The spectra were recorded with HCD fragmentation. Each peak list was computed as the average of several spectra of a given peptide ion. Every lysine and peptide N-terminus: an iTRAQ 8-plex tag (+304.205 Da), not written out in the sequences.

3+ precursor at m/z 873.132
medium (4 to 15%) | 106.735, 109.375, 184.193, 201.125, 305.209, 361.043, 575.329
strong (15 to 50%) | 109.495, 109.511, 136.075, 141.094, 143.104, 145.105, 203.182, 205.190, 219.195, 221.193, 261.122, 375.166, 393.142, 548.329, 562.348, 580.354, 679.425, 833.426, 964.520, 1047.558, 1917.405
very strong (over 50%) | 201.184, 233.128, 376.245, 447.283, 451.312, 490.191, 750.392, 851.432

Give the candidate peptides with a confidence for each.
AATSDTLTAPYNDLEAVEK
How sure: 99%

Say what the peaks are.
Imm-Y at 136.075, internal PY-CO at 233.128, internal PY at 261.122, whole tag at 305.209, internal PYN at 375.166, b1+ at 376.245, internal YND at 393.142, b2+ at 447.283, y1+ at 451.312, internal PYND at 490.191, b3+ at 548.329, y2-H2O+ at 562.348, y2+ at 580.354, y3+ at 679.425, b5+ at 750.392, b6-H2O+ at 833.426, b6+ at 851.432, b7+ at 964.520, b8-H2O+ at 1047.558

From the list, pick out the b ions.
b1, b2, b3, b5, b6 and b7.